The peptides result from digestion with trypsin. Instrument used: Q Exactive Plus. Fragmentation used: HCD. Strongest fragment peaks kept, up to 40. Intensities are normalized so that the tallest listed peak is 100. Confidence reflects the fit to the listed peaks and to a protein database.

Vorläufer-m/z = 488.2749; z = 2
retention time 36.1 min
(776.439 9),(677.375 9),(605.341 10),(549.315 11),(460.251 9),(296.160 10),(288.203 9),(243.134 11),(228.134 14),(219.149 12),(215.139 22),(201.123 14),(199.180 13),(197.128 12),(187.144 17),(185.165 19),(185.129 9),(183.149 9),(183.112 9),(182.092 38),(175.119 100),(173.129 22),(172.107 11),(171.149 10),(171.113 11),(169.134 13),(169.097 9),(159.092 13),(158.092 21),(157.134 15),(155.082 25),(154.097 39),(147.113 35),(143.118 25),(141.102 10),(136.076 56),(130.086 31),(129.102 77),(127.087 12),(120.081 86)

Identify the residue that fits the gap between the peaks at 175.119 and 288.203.
The separation is 113.084, consistent with leucine or isoleucine (L/I) at residue mass 113.084.

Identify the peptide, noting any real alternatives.
QAVQNFLR (confidence 0.98)

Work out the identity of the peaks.
175.119,y1
120.081,F immonium
182.092,b2-H2O
158.092,y1-NH3
172.107,a2
549.315,y4
776.439,y6
288.203,y2
677.375,y5

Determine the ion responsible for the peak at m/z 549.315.
Peak at m/z 549.315, assigned y4: the last 4 residues (NFLR), charge 1+.